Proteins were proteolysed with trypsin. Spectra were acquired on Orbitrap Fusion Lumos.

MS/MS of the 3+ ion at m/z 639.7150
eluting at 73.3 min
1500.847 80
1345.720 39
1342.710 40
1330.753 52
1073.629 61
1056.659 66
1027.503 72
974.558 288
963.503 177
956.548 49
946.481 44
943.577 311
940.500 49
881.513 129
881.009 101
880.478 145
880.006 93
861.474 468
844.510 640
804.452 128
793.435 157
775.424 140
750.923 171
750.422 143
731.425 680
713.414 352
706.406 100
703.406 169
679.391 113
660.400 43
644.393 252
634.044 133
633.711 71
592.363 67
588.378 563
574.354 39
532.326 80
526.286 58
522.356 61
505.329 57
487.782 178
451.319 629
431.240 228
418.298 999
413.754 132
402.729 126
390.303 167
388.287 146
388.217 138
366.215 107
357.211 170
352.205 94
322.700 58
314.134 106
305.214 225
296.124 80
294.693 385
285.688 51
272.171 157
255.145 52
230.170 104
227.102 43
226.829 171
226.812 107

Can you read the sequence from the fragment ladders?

Precursor: m/z 639.7150; charge: 3+; neutral mass: 1916.123 Da.

From the C-terminus, the y series, with water plus one proton (19.018) as its origin:
y1 451.319: +432.301 = K(+304.21)
y2 588.378: +137.059 = H
y3 703.406: +115.028 = D
y4 804.452: +101.046 = T
y5 861.474: +57.022 = G
y6 974.558: +113.084 = L/I
y7 1073.629: +99.071 = V
From the final y ion to the full peptide (MH+): 843.50 = unidentified residues

b-ion series, N-terminus onward, starting at 1.007 (a proton):
b1 418.298: +417.291 = L/I with the terminal +304.21
b3 644.393: +226.095 = maybe E + P; order not shown
b4 731.425: +87.032 = S
b5 844.510: +113.085 = L/I
b6 943.577: +99.067 = V
b7 1056.659: +113.082 = L/I

Reading, N- to C-terminus: [+304.2071]-L[226.095 Da]SLVLGTDHK[+304.2071] (unresolved stretches are given as masses). I and L are not distinguished.

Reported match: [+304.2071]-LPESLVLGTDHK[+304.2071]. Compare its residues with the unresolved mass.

226.095 Da is PE, whose residues add up to 226.095.
Peptide mass: 1916.123 Da (calculated).

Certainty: 99%
Fragment ions:
227.102,int. PE
294.693,y2^2+
296.124,int. PES-H2O
305.214,whole tag
314.134,int. PES
352.205,y3^2+
390.303,a1
402.729,y4^2+
418.298,b1
431.240,y5^2+
451.319,y1
487.782,y6^2+
526.286,int. PESLV
588.378,y2
633.711,parent-H2O^3+
634.044,parent-NH3^3+
644.393,b3
703.406,y3
713.414,b4-H2O
731.425,b4
750.422,y11^2+
750.923,y11^2+ M+1
804.452,y4
844.510,b5
861.474,y5
943.577,b6
956.548,y6-H2O
974.558,y6
1056.659,b7
1073.629,y7
Probably mixed in: [+304.2071]-VTSNSVM[+15.9949]NSFFIPR, charge 3, m/z 640.34; its peaks: y2 272.171, b2 505.329, y4 532.326, b3 592.363, y5 679.391, b4 706.406, b5 793.435, y8 1027.503